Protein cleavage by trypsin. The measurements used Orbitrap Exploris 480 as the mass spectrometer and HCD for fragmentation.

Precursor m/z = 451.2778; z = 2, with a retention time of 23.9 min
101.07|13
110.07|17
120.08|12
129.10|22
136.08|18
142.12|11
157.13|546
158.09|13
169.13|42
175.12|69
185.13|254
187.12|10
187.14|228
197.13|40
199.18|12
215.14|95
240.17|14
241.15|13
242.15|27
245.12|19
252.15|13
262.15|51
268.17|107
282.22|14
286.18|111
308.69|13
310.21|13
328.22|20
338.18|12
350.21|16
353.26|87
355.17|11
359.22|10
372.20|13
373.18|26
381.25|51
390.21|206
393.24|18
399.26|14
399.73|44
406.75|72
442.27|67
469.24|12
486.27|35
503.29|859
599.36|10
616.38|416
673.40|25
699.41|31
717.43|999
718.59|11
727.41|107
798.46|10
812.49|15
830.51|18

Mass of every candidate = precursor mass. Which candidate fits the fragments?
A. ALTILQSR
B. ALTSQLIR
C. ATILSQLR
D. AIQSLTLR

It's A: ALTILQSR. Matching b and y ions: 13 for A, 8 for B, 8 for C and 5 for D.

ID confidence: 0.99
Interpreted peaks: y6 = 717.43, y4 = 503.29, a2 = 157.13, y5 = 616.38, b2 = 185.13, internal LT-CO = 187.14, y3 = 390.21, b3 = 286.18, b3-H2O = 268.17, internal LT = 215.14, y7-H2O++ = 406.75, y1 = 175.12, parent-H2O++ = 442.27, y2 = 262.15, b4-H2O = 381.25, internal LT-H2O = 197.13, y4-NH3 = 486.27, y6-H2O = 699.41, internal LQ = 242.15, y3-NH3 = 373.18, internal LTI = 328.22, y2-NH3 = 245.12, y7 = 830.51, y6-H2O++ = 350.21, y7-H2O = 812.49, b4 = 399.26, y4++ = 252.15, imm(Q) = 101.07, y5++ = 308.69, y1-NH3 = 158.09, internal LTI-H2O = 310.21, y3-H2O = 372.20, y5-NH3 = 599.36, y6++ = 359.22